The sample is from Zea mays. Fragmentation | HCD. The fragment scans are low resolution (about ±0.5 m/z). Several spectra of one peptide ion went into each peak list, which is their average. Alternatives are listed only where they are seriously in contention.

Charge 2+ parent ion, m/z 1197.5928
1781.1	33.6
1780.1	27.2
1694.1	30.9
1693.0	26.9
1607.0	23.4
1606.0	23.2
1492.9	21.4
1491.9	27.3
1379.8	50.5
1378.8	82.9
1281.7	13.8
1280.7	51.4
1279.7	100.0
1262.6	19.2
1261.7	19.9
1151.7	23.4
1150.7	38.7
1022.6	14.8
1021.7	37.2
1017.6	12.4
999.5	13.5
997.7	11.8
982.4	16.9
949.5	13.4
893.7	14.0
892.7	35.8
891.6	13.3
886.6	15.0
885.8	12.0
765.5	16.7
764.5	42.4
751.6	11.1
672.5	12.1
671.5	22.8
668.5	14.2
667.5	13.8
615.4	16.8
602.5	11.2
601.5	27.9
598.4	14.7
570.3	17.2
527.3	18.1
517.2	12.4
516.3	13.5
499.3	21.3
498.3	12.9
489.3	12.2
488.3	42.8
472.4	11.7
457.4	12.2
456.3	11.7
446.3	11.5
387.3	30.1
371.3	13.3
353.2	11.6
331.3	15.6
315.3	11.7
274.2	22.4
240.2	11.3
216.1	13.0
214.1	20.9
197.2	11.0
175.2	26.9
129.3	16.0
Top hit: VNTDNASSNLVEEEQYLTLVR
Conf.: near certain, 99%
Competing matches: none
Modifications: none
Theoretical neutral mass: 2393.1710 Da
Share of listed intensity explained: 74%
Bond coverage: 17 of 20
Assignments: 175.2 y1, 197.2 b2-NH3, 214.1 b2, 274.2 y2, 315.3 b3, 387.3 y3, 488.3 y4, 489.3 y4 13C, 516.3 a5, 527.3 b5-NH3, 598.4 b6-NH3, 601.5 y5, 602.5 y5 13C, 615.4 b6, 764.5 y6, 765.5 y6 13C, 892.7 y7, 893.7 y7 13C, 999.5 b10-NH3, 1021.7 y8, 1022.6 y8 13C, 1150.7 y9, 1151.7 y9 13C, 1261.7 y10-H2O, 1262.6 y10-H2O 13C, 1279.7 y10, 1280.7 y10 13C, 1378.8 y11, 1379.8 y11 13C, 1491.9 y12, 1492.9 y12 13C, 1606.0 y13, 1607.0 y13 13C, 1693.0 y14, 1694.1 y14 13C, 1780.1 y15, 1781.1 y15 13C